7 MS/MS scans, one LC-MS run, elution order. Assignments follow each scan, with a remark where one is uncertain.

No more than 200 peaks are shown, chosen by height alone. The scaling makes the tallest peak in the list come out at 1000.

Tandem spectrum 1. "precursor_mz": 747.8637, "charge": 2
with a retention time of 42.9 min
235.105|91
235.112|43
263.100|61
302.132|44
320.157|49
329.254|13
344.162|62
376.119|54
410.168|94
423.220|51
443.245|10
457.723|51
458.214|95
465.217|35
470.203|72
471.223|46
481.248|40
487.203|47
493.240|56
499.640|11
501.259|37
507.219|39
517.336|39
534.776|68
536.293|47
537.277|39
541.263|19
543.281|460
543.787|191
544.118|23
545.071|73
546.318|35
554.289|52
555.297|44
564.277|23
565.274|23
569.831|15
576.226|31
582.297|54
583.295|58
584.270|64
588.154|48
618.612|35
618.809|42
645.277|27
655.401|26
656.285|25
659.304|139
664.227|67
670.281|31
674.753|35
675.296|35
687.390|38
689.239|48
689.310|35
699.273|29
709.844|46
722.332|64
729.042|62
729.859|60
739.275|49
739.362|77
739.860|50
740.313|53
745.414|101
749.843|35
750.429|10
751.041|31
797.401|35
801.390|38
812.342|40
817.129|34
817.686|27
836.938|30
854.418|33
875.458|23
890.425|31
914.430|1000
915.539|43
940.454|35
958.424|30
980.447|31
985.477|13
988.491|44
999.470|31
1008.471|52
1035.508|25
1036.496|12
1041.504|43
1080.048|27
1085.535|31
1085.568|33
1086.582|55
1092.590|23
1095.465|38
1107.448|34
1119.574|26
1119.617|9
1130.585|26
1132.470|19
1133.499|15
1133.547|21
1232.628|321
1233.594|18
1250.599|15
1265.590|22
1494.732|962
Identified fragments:
* 543.281 = y9²⁺
* 1232.628 = y10
* 543.787 = y9²⁺ isotope
* 745.414 = y6
* 410.168 = b3
* 235.105 = a2
* 739.362 = precursor-NH3²⁺
* 534.776 = y9-NH3²⁺
* 263.100 = b2
* 739.860 = precursor-NH3²⁺ isotope
* 988.491 = y8
* 507.219 = b4
* 517.336 = y4
* 1107.448 = b9
* 1085.568 = y9
Top hit: DFFPNENNELKK
Match probability: 0.99

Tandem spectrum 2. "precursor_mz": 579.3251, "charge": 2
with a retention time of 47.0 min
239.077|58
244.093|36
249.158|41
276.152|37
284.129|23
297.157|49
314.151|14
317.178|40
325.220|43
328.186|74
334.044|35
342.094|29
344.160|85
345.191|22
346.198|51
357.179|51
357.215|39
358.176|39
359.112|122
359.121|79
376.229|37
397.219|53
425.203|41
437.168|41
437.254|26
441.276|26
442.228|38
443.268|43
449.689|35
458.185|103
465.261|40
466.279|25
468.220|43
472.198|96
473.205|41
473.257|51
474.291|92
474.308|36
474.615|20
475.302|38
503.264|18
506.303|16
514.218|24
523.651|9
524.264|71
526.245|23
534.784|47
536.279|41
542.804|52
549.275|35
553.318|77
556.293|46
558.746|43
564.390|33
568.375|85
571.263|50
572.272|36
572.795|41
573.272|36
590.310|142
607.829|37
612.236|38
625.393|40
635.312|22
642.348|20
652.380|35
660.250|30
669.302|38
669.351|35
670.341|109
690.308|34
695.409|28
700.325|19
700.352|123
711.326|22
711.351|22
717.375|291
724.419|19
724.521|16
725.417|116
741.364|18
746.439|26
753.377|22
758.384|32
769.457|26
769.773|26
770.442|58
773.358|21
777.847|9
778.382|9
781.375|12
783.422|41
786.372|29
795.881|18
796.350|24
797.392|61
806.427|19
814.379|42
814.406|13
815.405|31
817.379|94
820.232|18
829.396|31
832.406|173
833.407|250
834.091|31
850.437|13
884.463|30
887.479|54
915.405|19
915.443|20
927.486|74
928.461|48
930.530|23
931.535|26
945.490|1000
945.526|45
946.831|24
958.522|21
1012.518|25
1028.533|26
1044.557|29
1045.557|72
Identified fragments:
* 945.490 = y8
* 717.375 = y6
* 832.406 = y7
* 700.352 = y6-NH3
* 458.185 = DQDV internal
* 474.291 = y4
* 359.121 = DQD internal
* 328.186 = VLD internal
* 927.486 = y8-H2O
* 357.179 = LDQ internal
* 473.257 = y8²⁺
* 928.461 = y8-NH3
* 814.379 = y7-H2O
* 783.422 = b7
* 357.215 = y3-H2O
* 442.228 = QDVV internal
* 276.152 = y2
* 1044.557 = y9
* 441.276 = b4
Top hit: LVLDQDVVEK
Match probability: 0.99

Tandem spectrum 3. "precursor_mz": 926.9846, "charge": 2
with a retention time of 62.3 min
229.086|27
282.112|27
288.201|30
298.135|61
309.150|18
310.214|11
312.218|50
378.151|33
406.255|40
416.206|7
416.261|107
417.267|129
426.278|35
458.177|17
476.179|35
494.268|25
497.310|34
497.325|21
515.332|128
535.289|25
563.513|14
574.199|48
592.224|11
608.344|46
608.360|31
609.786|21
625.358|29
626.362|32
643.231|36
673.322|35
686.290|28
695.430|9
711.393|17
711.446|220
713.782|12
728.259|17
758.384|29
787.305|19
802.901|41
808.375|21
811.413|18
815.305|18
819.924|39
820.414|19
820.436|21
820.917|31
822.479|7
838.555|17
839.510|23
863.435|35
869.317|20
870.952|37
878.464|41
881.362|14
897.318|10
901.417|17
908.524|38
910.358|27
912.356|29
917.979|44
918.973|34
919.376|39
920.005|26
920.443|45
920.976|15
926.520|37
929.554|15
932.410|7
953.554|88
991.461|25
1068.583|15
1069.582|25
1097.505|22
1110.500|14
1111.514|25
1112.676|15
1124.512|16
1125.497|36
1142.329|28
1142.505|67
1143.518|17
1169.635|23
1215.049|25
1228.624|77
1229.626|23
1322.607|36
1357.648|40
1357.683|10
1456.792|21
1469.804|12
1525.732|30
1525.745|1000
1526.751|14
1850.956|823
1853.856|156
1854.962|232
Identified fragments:
* 1525.745 = y13
* 711.446 = y6
* 515.332 = y4
* 416.261 = y3
* 953.554 = y8
* 1228.624 = y10
* 1142.505 = b10
* 917.979 = precursor-H2O²⁺
* 1357.648 = y11
* 819.924 = y14²⁺
* 1125.497 = b10-NH3
* 288.201 = y2
* 625.358 = b6
* 839.510 = y7
* 1229.626 = y10 isotope
* 811.413 = y14-NH3²⁺
* 1143.518 = b10 isotope
* 1124.512 = b10-H2O
* 1068.583 = y9
* 1526.751 = y13 isotope
* 310.214 = b3-H2O
* 822.479 = y7-NH3
Top hit: ITLPAEC(cam)DNQPVVQIR
Match probability: 0.99

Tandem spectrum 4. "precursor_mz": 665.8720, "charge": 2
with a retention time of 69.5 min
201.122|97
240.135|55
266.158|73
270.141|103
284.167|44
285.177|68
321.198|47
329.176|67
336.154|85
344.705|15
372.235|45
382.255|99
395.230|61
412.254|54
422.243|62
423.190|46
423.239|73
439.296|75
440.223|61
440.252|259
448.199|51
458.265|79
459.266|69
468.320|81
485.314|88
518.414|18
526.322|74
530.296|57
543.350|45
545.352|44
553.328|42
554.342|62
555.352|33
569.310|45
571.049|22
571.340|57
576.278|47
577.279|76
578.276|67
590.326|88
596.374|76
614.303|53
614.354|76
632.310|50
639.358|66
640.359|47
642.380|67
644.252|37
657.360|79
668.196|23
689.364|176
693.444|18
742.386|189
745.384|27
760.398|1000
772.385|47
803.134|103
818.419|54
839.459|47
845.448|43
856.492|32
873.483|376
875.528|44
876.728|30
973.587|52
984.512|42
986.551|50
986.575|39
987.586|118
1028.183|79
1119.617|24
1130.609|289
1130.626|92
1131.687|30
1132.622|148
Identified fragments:
* 760.398 = y6
* 873.483 = y7
* 440.252 = b5-H2O
* 742.386 = y6-H2O
* 689.364 = y5
* 201.122 = b2
* 1130.626 = y10
* 458.265 = b5
* 657.360 = precursor-NH3²⁺
* 642.380 = b7
* 571.340 = b6
* 240.135 = b3-H2O
* 576.278 = y4
* 543.350 = a6
* 284.167 = y2
* 553.328 = b6-H2O
* 986.575 = y8
Top hit: SLGSLIALYEHK
Match probability: 0.99

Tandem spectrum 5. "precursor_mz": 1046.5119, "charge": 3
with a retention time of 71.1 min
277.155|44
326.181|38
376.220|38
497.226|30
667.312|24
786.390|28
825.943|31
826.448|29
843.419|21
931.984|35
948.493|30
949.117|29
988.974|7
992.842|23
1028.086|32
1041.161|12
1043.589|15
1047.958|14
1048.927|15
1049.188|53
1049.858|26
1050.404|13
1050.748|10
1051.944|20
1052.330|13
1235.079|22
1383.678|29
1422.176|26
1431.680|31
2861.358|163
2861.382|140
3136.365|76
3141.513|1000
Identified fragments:
* 2861.358 = y26
* 277.155 = b2
* 376.220 = y3
* 786.390 = b7
* 1422.176 = y26-H2O²⁺
* 988.974 = b18²⁺
Top hit: YLPSPLDKEGIEGIHPDDADLLEEDQTK
Match probability: 0.60

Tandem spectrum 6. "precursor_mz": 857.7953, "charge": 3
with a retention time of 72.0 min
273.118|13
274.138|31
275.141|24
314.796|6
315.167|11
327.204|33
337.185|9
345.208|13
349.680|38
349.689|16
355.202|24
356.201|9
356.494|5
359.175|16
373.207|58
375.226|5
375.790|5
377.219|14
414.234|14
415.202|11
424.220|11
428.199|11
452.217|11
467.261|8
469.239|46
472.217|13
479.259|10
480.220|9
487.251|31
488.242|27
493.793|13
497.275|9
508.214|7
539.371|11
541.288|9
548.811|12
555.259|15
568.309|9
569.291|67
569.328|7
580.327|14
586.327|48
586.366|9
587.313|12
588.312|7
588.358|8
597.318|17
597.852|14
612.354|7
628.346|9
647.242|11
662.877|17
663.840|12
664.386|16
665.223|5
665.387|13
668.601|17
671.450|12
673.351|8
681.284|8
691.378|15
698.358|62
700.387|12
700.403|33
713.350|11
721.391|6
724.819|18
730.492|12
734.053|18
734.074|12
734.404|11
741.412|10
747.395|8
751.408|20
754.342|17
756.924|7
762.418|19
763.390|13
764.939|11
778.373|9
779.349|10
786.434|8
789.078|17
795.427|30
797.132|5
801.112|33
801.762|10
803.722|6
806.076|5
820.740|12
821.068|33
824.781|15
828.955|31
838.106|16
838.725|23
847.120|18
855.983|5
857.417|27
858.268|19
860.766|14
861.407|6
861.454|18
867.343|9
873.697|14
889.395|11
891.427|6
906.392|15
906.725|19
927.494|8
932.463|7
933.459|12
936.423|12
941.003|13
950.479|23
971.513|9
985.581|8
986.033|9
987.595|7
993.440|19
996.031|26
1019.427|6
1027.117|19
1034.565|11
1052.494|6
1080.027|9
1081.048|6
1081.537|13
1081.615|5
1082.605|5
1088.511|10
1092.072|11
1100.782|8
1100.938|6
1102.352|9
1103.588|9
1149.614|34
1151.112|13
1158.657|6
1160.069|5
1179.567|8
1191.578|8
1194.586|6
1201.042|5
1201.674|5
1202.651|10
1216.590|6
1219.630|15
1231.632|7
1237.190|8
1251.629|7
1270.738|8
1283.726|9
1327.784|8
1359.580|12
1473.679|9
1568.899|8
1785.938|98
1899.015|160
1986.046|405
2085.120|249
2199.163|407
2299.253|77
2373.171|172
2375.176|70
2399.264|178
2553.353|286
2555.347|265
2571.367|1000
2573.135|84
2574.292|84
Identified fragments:
* 2571.367 = precursor
* 2199.163 = y20
* 1986.046 = y18
* 2085.120 = y19
* 2399.264 = y22
* 1899.015 = y17
* 1785.938 = y16
* 569.291 = b6-NH3
* 373.207 = b4
* 586.327 = b6
* 469.239 = b5-H2O
* 1149.614 = y21²⁺
* 327.204 = VNI internal
* 487.251 = b5
* 274.138 = b3
* 828.955 = y15²⁺
* 355.202 = b4-H2O
* 664.386 = y12²⁺
* 414.234 = TVNV internal
* 941.003 = y17-H2O²⁺
* 315.167 = TVN internal
* 568.309 = b6-H2O
* 985.581 = y9
* 1327.784 = y12
* 673.351 = b7
* 786.434 = b8
Top hit: TATVNVSLEEEATQLKGVNIVAER
Match probability: 0.90

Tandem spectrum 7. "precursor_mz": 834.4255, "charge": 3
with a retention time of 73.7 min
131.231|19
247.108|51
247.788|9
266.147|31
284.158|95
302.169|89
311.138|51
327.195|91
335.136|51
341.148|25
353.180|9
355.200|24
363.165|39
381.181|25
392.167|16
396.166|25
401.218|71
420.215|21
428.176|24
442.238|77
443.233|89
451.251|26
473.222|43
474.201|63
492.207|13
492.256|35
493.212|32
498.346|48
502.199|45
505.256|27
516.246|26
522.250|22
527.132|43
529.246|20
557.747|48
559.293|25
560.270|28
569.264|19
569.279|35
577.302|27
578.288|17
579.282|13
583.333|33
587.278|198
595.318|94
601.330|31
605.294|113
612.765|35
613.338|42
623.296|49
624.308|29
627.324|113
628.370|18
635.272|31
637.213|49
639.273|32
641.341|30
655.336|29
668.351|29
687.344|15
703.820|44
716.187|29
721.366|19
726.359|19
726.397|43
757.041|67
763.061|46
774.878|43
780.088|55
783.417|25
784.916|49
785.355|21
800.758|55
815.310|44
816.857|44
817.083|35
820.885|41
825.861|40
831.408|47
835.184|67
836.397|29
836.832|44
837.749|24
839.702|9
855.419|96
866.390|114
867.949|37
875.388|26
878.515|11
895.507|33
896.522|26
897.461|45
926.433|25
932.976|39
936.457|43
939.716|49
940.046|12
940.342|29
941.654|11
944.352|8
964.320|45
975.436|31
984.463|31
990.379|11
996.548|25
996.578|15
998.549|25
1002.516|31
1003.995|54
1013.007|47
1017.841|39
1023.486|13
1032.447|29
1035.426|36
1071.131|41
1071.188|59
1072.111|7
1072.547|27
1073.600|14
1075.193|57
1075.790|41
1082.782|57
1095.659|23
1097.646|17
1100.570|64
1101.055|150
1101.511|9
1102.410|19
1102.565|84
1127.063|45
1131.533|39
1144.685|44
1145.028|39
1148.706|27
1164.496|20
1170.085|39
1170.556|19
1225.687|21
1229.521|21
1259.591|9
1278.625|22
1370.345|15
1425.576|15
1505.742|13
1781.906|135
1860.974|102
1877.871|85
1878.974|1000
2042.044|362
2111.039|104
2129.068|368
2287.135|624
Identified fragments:
* 1878.974 = y17
* 2287.135 = y21
* 2129.068 = y19
* 2042.044 = y18
* 1781.906 = y16
* 605.294 = b6-H2O
* 2111.039 = y19-H2O
* 1860.974 = y17-H2O
* 284.158 = b3-H2O
* 302.169 = b3
* 442.238 = b5-H2O
* 401.218 = TWL internal
* 1100.570 = y20²⁺
* 623.296 = b6
* 1013.007 = b18-H2O²⁺
* 726.397 = y13²⁺
* 895.507 = y8
* 1032.447 = b10-H2O
* 516.246 = EVTW internal
* 996.548 = y9
* 355.200 = b4-H2O
* 428.176 = PNTD internal
* 1164.496 = b11
* 1259.591 = b12-H2O
Top hit: TLSASYPNTDNLEVTWLHGAIAK
Match probability: 0.90

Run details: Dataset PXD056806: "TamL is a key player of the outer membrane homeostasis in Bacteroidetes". Sample source (organism): Flavobacterium johnsoniae. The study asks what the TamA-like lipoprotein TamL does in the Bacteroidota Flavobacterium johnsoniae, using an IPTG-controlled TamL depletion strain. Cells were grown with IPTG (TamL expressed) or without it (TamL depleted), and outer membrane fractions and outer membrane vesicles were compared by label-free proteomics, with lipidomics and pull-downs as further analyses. Conditions of this sample: medium: CYE medium. The digestion used trypsin. Note that the instrument was timsTOF Pro.